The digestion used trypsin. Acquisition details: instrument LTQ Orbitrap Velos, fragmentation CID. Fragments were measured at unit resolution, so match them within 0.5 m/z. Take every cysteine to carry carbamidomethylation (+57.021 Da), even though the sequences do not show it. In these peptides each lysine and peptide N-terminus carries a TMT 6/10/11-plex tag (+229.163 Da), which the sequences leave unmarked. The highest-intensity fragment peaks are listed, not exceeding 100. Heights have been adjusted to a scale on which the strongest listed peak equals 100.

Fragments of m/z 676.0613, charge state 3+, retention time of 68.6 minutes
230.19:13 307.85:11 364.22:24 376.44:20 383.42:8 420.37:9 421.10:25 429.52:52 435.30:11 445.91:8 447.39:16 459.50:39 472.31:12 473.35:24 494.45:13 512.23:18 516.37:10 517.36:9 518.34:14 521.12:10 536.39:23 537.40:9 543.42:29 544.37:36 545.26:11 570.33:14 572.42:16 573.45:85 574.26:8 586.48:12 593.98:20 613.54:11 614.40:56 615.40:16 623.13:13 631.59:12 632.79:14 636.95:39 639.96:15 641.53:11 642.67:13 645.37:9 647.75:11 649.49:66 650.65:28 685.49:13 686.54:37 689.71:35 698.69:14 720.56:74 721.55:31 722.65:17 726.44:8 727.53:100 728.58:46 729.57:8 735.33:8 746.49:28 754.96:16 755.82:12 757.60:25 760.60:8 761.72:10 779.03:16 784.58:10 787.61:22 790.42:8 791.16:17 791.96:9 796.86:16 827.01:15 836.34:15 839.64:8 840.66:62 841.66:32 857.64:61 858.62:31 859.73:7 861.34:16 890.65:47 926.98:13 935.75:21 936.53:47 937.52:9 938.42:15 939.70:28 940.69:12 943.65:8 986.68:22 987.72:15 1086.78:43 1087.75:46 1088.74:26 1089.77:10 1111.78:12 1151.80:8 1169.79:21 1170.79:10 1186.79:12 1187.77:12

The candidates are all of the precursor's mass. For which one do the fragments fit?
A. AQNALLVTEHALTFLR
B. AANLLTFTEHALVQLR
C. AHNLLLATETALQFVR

A fits best.

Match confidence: 99%
Fragment matches:
  429.52 b2 or y7²⁺
  435.30 y3
  521.12 b8²⁺
  536.39 y4
  537.40 y4 13C
  543.42 b3
  544.37 y9²⁺
  586.48 a4
  593.98 y10²⁺
  614.40 b4
  615.40 b4 13C
  649.49 y5
  689.71 b11²⁺
  720.56 y6
  721.55 y6 13C
  727.53 b5
  728.58 b5 13C
  839.64 y7-H2O
  840.66 b6
  841.66 b6 13C
  857.64 y7
  858.62 y7 13C
  939.70 b7
  940.69 b7 13C
  986.68 y8
  987.72 y8 13C
  1087.75 y9
  1088.74 y9 13C
  1151.80 b9-H2O
  1169.79 b9
  1170.79 b9 13C
  1186.79 y10